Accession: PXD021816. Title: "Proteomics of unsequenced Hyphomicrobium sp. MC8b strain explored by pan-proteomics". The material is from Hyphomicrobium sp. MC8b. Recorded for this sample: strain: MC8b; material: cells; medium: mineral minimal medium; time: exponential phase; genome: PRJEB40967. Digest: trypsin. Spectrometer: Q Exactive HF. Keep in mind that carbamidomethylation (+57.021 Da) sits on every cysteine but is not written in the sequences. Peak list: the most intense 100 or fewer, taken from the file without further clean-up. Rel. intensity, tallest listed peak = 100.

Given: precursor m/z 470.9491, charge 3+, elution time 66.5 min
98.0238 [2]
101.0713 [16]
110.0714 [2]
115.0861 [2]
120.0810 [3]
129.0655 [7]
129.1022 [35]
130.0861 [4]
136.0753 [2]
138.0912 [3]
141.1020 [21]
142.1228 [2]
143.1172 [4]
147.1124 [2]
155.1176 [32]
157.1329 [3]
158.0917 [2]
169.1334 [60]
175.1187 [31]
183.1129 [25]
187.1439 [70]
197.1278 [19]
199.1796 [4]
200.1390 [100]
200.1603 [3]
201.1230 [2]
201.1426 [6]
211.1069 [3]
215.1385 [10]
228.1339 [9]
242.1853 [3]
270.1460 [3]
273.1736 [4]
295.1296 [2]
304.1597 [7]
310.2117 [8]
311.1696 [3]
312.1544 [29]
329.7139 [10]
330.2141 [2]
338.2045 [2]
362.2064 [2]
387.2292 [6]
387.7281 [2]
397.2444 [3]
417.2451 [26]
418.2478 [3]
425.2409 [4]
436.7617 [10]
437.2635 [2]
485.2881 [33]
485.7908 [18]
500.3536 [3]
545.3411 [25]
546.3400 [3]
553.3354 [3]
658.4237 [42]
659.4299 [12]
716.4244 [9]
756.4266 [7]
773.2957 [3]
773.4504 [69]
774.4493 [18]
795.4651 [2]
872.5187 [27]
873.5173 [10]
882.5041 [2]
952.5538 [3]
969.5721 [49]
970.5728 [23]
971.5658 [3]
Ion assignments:
ion	m/z
y1 +R	175.1187
y2 +E	304.1597
y3 +L	417.2451
y4 +K	545.3411
y4++	273.1736
y5 +L	658.4237
y5++	329.7139
y6 +D	773.4504
y6++	387.2292
y7 +V	872.5187
y7++	436.7617
y8 +P	969.5721
y8++	485.2881
b2 +NI	228.1339
y1-NH3	158.0917
y6-NH3	756.4266
y8-NH3	952.5538
b2-NH3	211.1069
b3-H2O	311.1696
b3-NH3	312.1544
b4-NH3	425.2409
a2	200.1390
int PV-CO	169.1334
int IT-CO	187.1439
int PV	197.1278
int IT	215.1385
int LK	242.1853
int LPV	310.2117
int PVDLK	553.3354
a2 isotope	201.1426
y5++ isotope	330.2141
y6++ isotope	387.7281
y3 isotope	418.2478
y7++ isotope	437.2635
y8++ isotope	485.7908
y4 isotope	546.3400
y5 isotope	659.4299
y6 isotope	774.4493
y7 isotope	873.5173
y8 isotope	970.5728
Top hit: NITLPVDLKLER
Estimated confidence: fair
Competing matches: NLTLPVDLKLER (speculative)